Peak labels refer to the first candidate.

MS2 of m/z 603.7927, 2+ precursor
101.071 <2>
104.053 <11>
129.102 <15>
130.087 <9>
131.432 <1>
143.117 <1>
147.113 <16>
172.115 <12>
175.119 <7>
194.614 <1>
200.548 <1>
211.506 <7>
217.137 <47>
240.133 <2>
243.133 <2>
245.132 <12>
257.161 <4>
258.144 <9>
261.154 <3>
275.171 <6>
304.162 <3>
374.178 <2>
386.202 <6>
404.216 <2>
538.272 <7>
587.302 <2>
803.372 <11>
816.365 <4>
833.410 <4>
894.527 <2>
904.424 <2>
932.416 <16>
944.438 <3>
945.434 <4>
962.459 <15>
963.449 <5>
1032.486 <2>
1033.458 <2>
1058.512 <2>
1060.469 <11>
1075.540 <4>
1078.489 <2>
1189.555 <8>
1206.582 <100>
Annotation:
y1 +K 147.113
y2 +Q 275.171
y3 +E 404.216
y7 833.410
y8 +E 962.459
y9 +L 1075.540
y9^2 538.272
b2 +ML 245.132
b3 +E 374.178
b5 +GR 587.302
b7 +TD 803.372
b8 +E 932.416
b9 +Q 1060.469
y1-18 129.102
y1-17 130.087
y2-18 257.161
y2-17 258.144
y3-18 386.202
y8-18 944.438
y8-17 945.434
y9-17 1058.512
a2 217.137
a8 904.424
precursor 1206.582
LE internal 243.133
immonium Q 101.071
immonium M 104.053
Peptide candidates:
1) MLEGRTDEQK, almost certain, 99%
Mods: none; Taxon: Bacillus subtilis; Measured neutral mass: 1205.571 Da; Order not fixed by the main ion series: G4-R5, T6-D7

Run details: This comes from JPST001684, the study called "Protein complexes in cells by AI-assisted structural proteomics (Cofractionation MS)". The biological material was derived from Bacillus subtilis subsp. subtilis str. 168. Conditions of this sample: strain: 168. Proteolytic enzyme: trypsin. Analysis was carried out on Q Exactive.